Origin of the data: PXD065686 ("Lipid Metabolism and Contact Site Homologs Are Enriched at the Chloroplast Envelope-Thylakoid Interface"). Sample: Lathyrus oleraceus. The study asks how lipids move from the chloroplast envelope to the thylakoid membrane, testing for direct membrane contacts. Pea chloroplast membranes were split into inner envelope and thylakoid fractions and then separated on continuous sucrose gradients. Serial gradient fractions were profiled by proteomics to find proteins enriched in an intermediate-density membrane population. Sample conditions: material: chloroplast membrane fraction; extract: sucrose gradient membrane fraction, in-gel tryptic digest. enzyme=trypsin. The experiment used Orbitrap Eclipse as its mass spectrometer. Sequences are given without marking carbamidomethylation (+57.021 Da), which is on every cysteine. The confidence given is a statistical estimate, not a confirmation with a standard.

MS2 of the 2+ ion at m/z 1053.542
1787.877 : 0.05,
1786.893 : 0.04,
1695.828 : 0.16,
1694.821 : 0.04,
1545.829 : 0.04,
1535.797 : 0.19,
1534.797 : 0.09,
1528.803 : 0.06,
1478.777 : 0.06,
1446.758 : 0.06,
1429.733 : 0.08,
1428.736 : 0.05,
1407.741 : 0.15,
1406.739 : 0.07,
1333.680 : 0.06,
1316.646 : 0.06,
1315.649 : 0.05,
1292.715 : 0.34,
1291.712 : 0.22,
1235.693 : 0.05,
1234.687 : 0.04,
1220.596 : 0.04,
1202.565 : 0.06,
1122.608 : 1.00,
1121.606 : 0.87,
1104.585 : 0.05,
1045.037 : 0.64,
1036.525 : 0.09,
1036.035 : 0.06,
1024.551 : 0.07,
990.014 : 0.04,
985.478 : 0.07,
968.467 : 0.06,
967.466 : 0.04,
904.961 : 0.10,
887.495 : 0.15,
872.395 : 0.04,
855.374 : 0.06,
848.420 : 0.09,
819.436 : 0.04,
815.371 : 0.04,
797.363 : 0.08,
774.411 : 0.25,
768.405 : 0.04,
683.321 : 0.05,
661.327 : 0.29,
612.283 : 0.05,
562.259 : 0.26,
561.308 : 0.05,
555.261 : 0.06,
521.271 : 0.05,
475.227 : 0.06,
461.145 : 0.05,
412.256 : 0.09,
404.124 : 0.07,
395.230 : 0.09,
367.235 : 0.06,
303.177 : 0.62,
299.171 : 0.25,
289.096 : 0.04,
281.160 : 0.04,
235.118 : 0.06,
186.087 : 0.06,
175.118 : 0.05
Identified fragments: {"y1": 175.118, "b2": 186.087, "int. PH": 235.118, "b3-H2O": 281.160, "int. CGA": 289.096, "b3": 299.171, "y2": 303.177, "b4-NH3": 395.230, "int. CGAD": 404.124, "b4": 412.256, "y4": 475.227, "b5-NH3": 555.261, "y10^2+": 561.308, "y5": 562.259, "b6-NH3": 612.283, "y6": 661.327, "b7-NH3": 683.321, "y7": 774.411, "b8-H2O": 797.363, "b8": 815.371, "b9-NH3": 855.374, "b9": 872.395, "y8": 887.495, "b10-H2O": 967.466, "b10": 985.478, "y9": 1024.551, "p-NH3^2+": 1045.037, "y10-NH3": 1104.585, "y10": 1121.606, "y10 isotope": 1122.608, "b12-NH3": 1202.565, "y11": 1234.687, "y11 isotope": 1235.693, "y12": 1291.712, "y12 isotope": 1292.715, "b13-NH3": 1315.649, "b13-NH3 isotope": 1316.646, "y13": 1406.739, "b14-NH3": 1428.736, "b14-NH3 isotope": 1429.733, "y15": 1534.797, "y16": 1694.821, "b18-NH3": 1786.893}
Best candidate: QGLLCGADGLPHLIVSGDQR (0.99)
Modifications: only the fixed ones
Elemental formula: C89H148N28O29S
Calculated monoisotopic mass: 2105.0688 Da
Backbone bonds with an ion: 16 of 19
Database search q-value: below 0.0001
Order taken from the database: Q1-G2, G6-A7, G17-D18